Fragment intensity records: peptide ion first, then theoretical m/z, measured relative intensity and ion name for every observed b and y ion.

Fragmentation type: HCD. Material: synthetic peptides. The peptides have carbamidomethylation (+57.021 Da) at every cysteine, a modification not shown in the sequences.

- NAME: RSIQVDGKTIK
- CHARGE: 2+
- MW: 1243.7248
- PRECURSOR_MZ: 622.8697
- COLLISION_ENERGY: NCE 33
147.113		72 = y1
260.197		45 = y2
357.224		7 = b3
361.245		38 = y3
485.283		17 = b4
493.275		97 = b9++
546.361		41 = y5
549.817		31 = b10++
584.352		17 = b5
699.378		100 = b6
756.400		24 = b7
884.495		79 = b8
985.543		31 = b9
1098.627		21 = b10
END

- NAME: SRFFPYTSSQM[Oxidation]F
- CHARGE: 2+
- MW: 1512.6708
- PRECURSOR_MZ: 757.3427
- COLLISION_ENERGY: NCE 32
166.086		11 = y1
244.140		14 = b2
313.122		70 = y2
391.209		16 = b3
399.700		2 = b6++
441.180		7 = y3
450.224		21 = b7++
493.740		5 = b8++
537.256		2 = b9++
538.277		100 = b4
615.244		4 = y5
635.330		6 = b5
674.803		8 = b11++
798.393		53 = b6
899.441		53 = b7
976.408		13 = y8
986.473		31 = b8
1073.505		31 = b9
1201.564		45 = b10
1348.599		3 = b11
END

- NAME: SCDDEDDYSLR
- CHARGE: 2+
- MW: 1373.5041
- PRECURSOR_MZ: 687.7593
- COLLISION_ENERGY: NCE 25
175.119		8 = y1
248.070		66 = b2
288.203		6 = y2
363.097		19 = b3
375.235		22 = y3
478.124		14 = b4
538.298		17 = y4
607.166		6 = b5
644.243		23 = y10++
653.325		17 = y5
722.193		4 = b6
768.352		35 = y6
837.220		4 = b7
897.395		21 = y7
1000.284		2 = b8
1012.422		32 = y8
1127.449		100 = y9
END

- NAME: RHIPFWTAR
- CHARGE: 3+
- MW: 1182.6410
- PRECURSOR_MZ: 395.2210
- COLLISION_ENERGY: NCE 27
147.587		4 = b2++
175.119		16 = y1
204.129		8 = b3++
246.156		8 = y2
252.656		19 = b4++
267.145		2 = y4++
294.167		57 = b2
326.190		3 = b5++
347.204		43 = y3
389.206		32 = y6++
407.251		95 = b3
419.230		2 = b6++
533.283		100 = y4
651.373		23 = b5
680.352		46 = y5
777.404		31 = y6
END

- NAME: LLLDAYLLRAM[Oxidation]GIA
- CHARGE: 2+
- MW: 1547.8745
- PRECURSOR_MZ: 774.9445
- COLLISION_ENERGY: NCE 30
203.139		4 = y2
227.175		100 = b2
340.259		10 = b3
407.196		2 = y4
455.286		14 = b4
478.233		2 = y5
526.324		8 = b5
634.334		33 = y6
645.368		2 = b11++
673.879		4 = b12++
689.387		14 = b6
747.418		40 = y7
802.471		6 = b7
860.502		43 = y8
1023.566		44 = y9
1071.656		14 = b9
1094.603		28 = y10
1142.693		6 = b10
1209.630		49 = y11
1289.729		6 = b11
1322.714		35 = y12
1346.750		10 = b12
1435.798		2 = y13
END

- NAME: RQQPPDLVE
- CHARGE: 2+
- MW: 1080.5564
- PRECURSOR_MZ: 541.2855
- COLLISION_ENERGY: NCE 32
148.060		27 = y1
247.129		17 = y2
255.643		2 = b4++
285.167		3 = b2
361.683		6 = b6++
413.226		31 = b3
418.225		12 = b7++
467.759		7 = b8++
510.278		2 = b4
572.293		1 = y5
669.345		14 = y6
722.358		86 = b6
835.442		100 = b7
934.510		23 = b8
END

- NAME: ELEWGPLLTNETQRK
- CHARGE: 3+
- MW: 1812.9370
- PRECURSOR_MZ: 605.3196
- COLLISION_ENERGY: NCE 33
147.113		3 = y1
216.140		5 = y3++
243.134		16 = b2
303.214		4 = y2
372.177		5 = b3
388.206		2 = y6++
431.272		3 = y3
438.730		8 = y7++
495.272		19 = y8++
532.320		10 = y4
551.814		9 = y9++
600.341		50 = y10++
615.277		2 = b5
628.852		100 = y11++
661.363		7 = y5
721.891		37 = y12++
775.406		21 = y6
786.412		12 = y13++
876.453		49 = y7
989.537		28 = y8
1102.621		8 = y9
1199.674		4 = y10
1256.696		6 = y11
END

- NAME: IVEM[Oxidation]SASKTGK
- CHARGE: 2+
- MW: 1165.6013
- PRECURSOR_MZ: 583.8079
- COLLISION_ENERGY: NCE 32
147.113		33 = y1
204.134		16 = y2
213.160		82 = b2
305.182		16 = y3
342.202		27 = b3
413.210		9 = y8++
433.277		11 = y4
477.732		73 = y9++
489.238		11 = b4
520.309		22 = y5
527.266		64 = y10++
591.346		22 = y6
678.378		58 = y7
825.413		44 = y8
954.456		100 = y9
963.482		7 = b9
1053.525		9 = y10
END

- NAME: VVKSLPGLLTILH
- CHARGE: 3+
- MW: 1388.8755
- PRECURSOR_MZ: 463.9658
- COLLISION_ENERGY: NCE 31
156.077		100 = y1
199.144		9 = b2
242.150		3 = y4++
269.161		58 = y2
341.218		3 = b7++
382.245		22 = y3
397.760		2 = b8++
414.271		4 = b4
432.271		9 = y8++
483.293		83 = y4
488.813		1 = y9++
504.826		1 = b10++
527.355		13 = b5
596.377		62 = y5
645.911		2 = y12++
681.429		34 = b7
709.461		6 = y6
766.482		11 = y7
794.513		25 = b8
863.535		7 = y8
907.598		1 = b9
1063.651		2 = y10
END